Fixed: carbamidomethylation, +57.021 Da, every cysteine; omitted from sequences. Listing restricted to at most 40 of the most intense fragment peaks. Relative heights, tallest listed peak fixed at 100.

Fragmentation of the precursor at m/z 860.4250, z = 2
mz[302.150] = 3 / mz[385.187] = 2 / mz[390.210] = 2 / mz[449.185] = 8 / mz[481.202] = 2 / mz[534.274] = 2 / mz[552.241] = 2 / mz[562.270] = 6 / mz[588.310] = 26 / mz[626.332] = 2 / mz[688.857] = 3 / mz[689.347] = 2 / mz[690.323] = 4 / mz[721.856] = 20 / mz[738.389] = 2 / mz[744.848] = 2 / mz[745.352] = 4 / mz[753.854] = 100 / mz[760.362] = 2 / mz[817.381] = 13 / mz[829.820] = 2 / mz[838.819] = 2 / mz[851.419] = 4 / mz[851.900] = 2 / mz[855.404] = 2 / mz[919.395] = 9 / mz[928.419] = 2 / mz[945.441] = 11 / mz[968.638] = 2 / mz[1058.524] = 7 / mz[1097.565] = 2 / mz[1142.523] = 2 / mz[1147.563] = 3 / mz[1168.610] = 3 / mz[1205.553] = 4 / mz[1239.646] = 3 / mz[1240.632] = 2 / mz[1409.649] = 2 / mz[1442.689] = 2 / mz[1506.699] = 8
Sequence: VIPGFM[+15.9949]IQGGDPTGTGR isolated at M+1 [0.90]
Modified residues: oxidation on M6
Chemical formula: C74H119N21O24S
Intensity explained: 81%
Bond coverage: 9 of 16
Neutral mass: 1718.835 Da (M+1 peak)
Order not shown by the fragments: V1-I2, G4-F5, G10-D11, P12-T13, G14-R17
Fragment annotation: [(753.854, "y15++"), (588.310, "y6"), (721.856, "y15-CH4SO++"), (817.381, "y9"), (945.441, "y10"), (1506.699, "y15"), (449.185, "internal PGFM[+15.9949]"), (1058.524, "y11"), (562.270, "internal PGFM[+15.9949]I"), (851.419, "p-NH3++"), (745.352, "y15-H2O++ isotope"), (1205.553, "y12"), (302.150, "internal PGF"), (744.848, "y15-H2O++"), (928.419, "y10-NH3"), (760.362, "y8"), (390.210, "y4"), (1409.649, "y14")]

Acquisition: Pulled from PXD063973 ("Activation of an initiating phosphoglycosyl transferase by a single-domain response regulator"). The sample was taken from Myxococcus xanthus DK 1622. Experimental condition: strain: DK1622 background; material: cells. Proteins were subjected to digestion with trypsin. Setup: Orbitrap Exploris 480, HCD.